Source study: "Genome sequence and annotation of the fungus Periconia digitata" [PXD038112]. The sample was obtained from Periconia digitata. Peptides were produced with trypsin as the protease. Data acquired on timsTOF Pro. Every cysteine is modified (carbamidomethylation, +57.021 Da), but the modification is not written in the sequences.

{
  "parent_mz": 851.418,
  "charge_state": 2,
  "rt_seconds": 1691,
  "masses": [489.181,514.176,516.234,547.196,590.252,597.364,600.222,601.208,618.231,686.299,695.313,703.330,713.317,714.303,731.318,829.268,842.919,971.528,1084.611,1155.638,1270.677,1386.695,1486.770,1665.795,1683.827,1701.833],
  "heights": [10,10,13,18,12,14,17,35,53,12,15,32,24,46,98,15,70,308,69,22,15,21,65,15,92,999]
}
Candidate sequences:
1) NTTDDALPNYLHSLK (confidence 0.90)
Protein match: Signal peptidase complex subunit 2 (PDIGIT_LOCUS5131, A0A9W4UBT8)
Protein positions: 17-31
Residues the ladder does not order: N1-T2, T3-D4, P8-Y10, L11-K15
Peak identities:
  547.196 b5
  597.364 y5
  600.222 b6-H2O
  601.208 b6-NH3
  618.231 b6
  713.317 b7-H2O
  714.303 b7-NH3
  731.318 b7
  842.919 precursor-NH3 2+
  971.528 y8
  1084.611 y9
  1155.638 y10
  1270.677 y11
  1486.770 y13
  1701.833 precursor